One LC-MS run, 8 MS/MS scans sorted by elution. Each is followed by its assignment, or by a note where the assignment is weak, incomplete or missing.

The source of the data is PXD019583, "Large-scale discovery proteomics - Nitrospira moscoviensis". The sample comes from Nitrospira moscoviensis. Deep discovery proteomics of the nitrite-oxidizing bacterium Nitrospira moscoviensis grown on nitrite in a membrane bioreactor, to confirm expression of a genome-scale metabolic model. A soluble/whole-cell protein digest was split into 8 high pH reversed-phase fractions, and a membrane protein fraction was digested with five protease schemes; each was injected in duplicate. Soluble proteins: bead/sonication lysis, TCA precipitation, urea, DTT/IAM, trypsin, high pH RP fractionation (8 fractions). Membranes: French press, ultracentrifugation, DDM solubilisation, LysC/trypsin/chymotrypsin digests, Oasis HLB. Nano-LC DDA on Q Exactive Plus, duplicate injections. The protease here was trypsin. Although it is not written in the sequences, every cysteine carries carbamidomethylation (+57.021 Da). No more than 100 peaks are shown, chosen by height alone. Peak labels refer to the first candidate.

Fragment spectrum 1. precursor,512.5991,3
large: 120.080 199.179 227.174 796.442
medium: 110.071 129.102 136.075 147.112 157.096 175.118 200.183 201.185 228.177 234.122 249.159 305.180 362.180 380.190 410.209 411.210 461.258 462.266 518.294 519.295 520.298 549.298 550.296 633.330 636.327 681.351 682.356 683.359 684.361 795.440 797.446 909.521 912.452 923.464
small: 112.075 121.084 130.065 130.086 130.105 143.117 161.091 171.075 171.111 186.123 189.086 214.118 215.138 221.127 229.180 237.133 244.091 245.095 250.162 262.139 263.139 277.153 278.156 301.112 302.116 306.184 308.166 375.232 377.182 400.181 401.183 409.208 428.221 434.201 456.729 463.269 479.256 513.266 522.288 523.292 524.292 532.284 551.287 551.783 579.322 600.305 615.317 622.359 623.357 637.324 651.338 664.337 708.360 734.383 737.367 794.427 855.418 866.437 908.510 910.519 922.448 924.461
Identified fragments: 175.118 [y1] | 375.232 [y3] | 462.266 [y4] | 549.298 [y5] | 636.327 [y6] | 737.367 [y7] | 380.190 [b3] | 479.256 [b4] | 651.338 [b6] | 866.437 [y8-H2O] | 362.180 [b3-H2O] | 461.258 [b4-H2O] | 532.284 [b5-H2O] | 633.330 [b6-H2O] | 215.138 [a2] | 110.071 [immonium H] | 120.080 [immonium F] | 121.084 [immonium F M+1] | 463.269 [y4 M+1] | 550.296 [y5 M+1] | 637.324 [y6 M+1]
Best match: EIHVATFTSSSTVR via the M+1 peak (prob. 99%)
Mods: none
Species: Nitrospira moscoviensis
Residues whose order the peaks leave open: E1-H3, A5-T6, T12-V13

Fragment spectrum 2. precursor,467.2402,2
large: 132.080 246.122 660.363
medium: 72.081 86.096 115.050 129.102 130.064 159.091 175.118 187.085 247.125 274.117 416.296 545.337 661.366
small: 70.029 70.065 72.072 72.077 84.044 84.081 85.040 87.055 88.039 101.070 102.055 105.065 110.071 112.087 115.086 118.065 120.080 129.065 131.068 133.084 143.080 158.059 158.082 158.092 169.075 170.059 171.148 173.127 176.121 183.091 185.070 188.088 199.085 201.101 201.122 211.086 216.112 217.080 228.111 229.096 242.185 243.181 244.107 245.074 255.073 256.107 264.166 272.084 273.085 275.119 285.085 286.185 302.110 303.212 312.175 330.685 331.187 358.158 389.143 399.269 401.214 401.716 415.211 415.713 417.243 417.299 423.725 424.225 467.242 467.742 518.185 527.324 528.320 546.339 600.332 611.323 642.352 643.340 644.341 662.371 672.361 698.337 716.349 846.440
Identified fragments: 175.118 [y1] | 303.212 [y2] | 416.296 [y3] | 545.337 [y4] | 660.363 [y5] | 330.685 [y5^2+] | 846.440 [y6] | 423.725 [y6^2+] | 274.117 [b2] | 389.143 [b3] | 518.185 [b4] | 158.092 [y1-NH3] | 286.185 [y2-NH3] | 399.269 [y3-NH3] | 527.324 [y4-H2O] | 264.166 [y4-H2O^2+] | 642.352 [y5-H2O] | 643.340 [y5-NH3] | 415.211 [y6-NH3^2+] | 256.107 [b2-H2O] | 246.122 [a2] | 467.242 [parent^2+] | 217.080 [int(DE-CO)] | 242.185 [int(IK)] | 245.074 [int(DE)] | 302.110 [int(WD)] | 358.158 [int(DEI)] | 84.044 [immonium E-H2O] | 84.081 [immonium K-NH3] | 86.096 [immonium L/I] | 88.039 [immonium D] | 102.055 [immonium E] | 112.087 [immonium R-NH3] | 159.091 [immonium W] | 176.121 [y1 M+1] | 247.125 [a2 M+1] | 275.119 [b2 M+1] | 331.187 [y5^2+ M+1] | 415.713 [y6-NH3^2+ M+1] | 417.299 [y3 M+1] | 424.225 [y6^2+ M+1] | 467.742 [parent^2+ M+1] | 546.339 [y4 M+1] | 644.341 [y5-NH3 M+1] | 661.366 [y5 M+1] | 662.371 [y5 M+2]
Best match: SWDEIKR (prob. 99%)
Mods: none
Precursor error: -6.1 ppm
Species: Nitrospira moscoviensis
Residues whose order the peaks leave open: none

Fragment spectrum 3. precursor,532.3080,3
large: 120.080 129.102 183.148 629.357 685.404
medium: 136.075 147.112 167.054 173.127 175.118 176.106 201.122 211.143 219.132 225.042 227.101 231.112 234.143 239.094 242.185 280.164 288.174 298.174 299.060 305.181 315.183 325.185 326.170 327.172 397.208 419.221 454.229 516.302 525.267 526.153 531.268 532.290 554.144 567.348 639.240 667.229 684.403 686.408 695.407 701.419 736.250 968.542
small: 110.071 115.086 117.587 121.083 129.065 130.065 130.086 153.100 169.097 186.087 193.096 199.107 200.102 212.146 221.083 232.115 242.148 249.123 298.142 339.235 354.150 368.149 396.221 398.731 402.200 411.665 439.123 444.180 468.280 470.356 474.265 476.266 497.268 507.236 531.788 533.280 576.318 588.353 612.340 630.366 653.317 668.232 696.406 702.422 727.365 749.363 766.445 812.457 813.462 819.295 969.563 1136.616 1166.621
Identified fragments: 219.132 [y2] | 516.302 [y5] | 701.419 [y7] | 242.185 [b2] | 339.235 [b3] | 468.280 [b4] | 567.348 [b5] | 695.407 [b7] | 766.445 [b8] | 476.266 [b10^2+] | 201.122 [y2-H2O] | 812.457 [y8-NH3] | 696.406 [b7 M+1] | 702.422 [y7 M+1]
Best match: KLPEVAGAQGKPLSIS (prob. 90%)
Mods: none
Precursor error: -4.3 ppm
Species: Nitrospira moscoviensis
Residues whose order the peaks leave open: K1-L2, A6-G7, P12-S14, I15-S16

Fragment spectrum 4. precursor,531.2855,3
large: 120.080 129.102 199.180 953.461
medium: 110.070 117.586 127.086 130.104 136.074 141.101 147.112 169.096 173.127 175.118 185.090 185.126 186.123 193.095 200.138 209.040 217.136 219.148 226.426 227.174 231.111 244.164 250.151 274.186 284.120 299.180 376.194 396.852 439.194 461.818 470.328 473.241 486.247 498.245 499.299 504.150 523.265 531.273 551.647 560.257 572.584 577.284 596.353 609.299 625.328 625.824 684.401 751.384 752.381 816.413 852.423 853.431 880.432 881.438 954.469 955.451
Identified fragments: 175.118 [y1] | 376.194 [y3] | 523.265 [y4] | 751.384 [y6] | 852.423 [y7] | 953.461 [y8] | 625.328 [y11^2+] | 227.174 [b2] | 199.180 [a2] | 120.080 [immonium F] | 625.824 [y11^2+ M+1] | 752.381 [y6 M+1] | 853.431 [y7 M+1] | 954.469 [y8 M+1]
Best match: ILDPAKTTVEFNSR via the M+1 peak (prob. 99%)
Mods: none
Species: Nitrospira moscoviensis
Residues whose order the peaks leave open: P4-K6, V9-E10, N12-S13

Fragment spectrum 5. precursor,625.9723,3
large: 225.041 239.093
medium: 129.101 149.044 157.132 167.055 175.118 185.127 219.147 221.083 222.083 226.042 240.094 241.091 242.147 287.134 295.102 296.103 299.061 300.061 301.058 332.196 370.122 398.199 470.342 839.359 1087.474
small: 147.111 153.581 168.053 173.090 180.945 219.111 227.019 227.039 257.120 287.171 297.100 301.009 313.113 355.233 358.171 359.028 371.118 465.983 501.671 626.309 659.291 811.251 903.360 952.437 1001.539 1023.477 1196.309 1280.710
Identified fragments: 175.118 [y1] | 659.291 [y5] | 903.360 [y7] | 1087.474 [y9] | 185.127 [b2] | 332.196 [b3] | 839.359 [y7-CH4SO] | 1023.477 [y9-CH4SO] | 157.132 [a2]
Best match: LAFVATGQALDEEM[+15.9949]AHR via the M+1 peak (prob. 80%)

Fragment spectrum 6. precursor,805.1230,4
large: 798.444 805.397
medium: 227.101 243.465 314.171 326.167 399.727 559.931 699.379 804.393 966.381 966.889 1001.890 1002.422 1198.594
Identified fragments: 966.381 [y19^2+] | 1001.890 [y20^2+] | 699.379 [b7] | 798.444 [b8] | 399.727 [b8^2+] | 966.889 [y19^2+ M+1]
Best match: RVDAVTGVITTVAGNGDSGYEDKNM[+15.9949]GGCGAAR via the M+3 peak (prob. 55%)

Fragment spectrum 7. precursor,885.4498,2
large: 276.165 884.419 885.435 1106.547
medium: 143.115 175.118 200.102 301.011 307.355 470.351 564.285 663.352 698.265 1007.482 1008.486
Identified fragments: 175.118 [y1] | 276.165 [y2] | 1007.482 [y8] | 1106.547 [y9] | 200.102 [b3] | 564.285 [b6] | 663.352 [b7] | 1008.486 [y8 M+1]
Best match: AAGVQHVVWSTLEDTR via the M+1 peak (prob. 90%)
Mods: none
Species: Nitrospira moscoviensis
Residues whose order the peaks leave open: A1-G3, V4-H6, W9-D14

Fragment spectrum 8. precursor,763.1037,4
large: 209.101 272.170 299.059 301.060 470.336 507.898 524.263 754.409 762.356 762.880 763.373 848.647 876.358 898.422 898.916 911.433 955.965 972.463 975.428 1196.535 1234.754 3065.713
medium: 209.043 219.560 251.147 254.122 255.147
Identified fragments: 876.358 [y7] | 975.428 [y8] | 524.263 [b5] | 898.422 [b16^2+] | 911.433 [y8-CH4SO] | 762.356 [parent^4+] | 898.916 [b16^2+ M+1]
Best match: AMLHAPEAVVFDREDNLYVSDTM[+15.9949]NHR via the M+3 peak (prob. 40%) or AMLHAPEAVVFDREDN[+0.9840]LYVSDTM[+15.9949]NHR via the M+2 peak (prob. 20%)
The 1 Da shift has two readings: isotope or deamidation.